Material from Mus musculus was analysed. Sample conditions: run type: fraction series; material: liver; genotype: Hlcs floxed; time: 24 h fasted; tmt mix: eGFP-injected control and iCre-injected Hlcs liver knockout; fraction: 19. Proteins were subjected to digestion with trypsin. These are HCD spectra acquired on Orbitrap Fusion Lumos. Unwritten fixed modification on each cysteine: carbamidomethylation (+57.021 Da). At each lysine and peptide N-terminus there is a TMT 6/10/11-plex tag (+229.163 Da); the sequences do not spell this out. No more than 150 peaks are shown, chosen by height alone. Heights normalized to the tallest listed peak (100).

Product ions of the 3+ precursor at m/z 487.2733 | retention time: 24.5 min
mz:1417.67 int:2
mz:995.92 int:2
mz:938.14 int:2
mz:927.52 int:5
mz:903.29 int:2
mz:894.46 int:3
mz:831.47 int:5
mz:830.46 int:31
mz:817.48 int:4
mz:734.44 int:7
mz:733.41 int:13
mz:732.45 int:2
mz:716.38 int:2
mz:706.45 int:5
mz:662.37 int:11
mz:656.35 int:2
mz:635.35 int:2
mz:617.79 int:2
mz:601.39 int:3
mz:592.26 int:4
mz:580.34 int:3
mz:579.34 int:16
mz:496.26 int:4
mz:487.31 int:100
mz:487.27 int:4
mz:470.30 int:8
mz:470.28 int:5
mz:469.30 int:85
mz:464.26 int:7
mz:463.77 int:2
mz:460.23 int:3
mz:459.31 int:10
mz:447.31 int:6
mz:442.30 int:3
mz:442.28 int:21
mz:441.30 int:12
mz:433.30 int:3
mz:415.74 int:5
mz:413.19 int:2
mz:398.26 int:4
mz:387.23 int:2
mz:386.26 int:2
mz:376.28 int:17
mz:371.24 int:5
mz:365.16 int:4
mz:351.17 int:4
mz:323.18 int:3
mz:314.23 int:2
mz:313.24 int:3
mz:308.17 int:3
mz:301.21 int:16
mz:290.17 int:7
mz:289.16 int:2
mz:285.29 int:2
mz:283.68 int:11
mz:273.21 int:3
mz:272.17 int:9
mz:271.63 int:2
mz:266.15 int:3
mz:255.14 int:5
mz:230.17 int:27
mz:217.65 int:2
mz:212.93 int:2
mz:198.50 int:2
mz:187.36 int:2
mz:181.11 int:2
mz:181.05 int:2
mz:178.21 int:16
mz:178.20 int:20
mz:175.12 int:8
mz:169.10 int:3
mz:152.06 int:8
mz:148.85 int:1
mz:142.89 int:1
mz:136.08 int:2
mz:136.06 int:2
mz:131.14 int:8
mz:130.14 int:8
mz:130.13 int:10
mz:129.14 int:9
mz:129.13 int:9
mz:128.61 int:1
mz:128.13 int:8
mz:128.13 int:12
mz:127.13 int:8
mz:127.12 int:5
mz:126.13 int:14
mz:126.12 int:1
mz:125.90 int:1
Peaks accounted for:
175.12  y1 +R
272.17  y2 +P
371.24  y3 +V
442.28  y4 +A
579.34  y5 +H
290.17  y5^2
894.46  y8 +PAM(+15.99)
496.26  y9^2 +P
301.21  b1 +A
398.26  b2 +P
469.30  b3 +A
734.44  b6 +PPA
255.14  y2-NH3
662.37  y6-CH4SO
733.41  y7-CH4SO
830.46  y8-CH4SO
927.52  y9-CH4SO
464.26  y9-CH4SO^2
817.48  b7-CH4SO
273.21  a1
441.30  a3
706.45  a6
169.10  int PA
266.15  int PAP
308.17  int HAV
413.19  int PPAM(+15.99)
230.17  whole tag
126.12  tag reporter
126.13  tag reporter
127.12  tag reporter
127.13  tag reporter
128.13  tag reporter
128.13  tag reporter
129.13  tag reporter
129.14  tag reporter
130.13  tag reporter
130.14  tag reporter
131.14  tag reporter
442.30  a3 M+1
470.30  b3 M+1
580.34  y5 M+1
831.47  y8-CH4SO M+1
First choice: APAPPAM(+15.99)HAVPR (secure)
Modified residues: oxidation on M7 | Formula: C62[13C]4H107N18[15N]O16S | Error: +0.8 ppm | Explained intensity: 61% | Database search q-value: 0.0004 | Protein: F-box and leucine-rich repeat protein 18 (Fbxl18, E9PYR1) | Organism: Mus musculus | Observed mass: 1458.798 Da | Order not shown by the fragments: P5-A6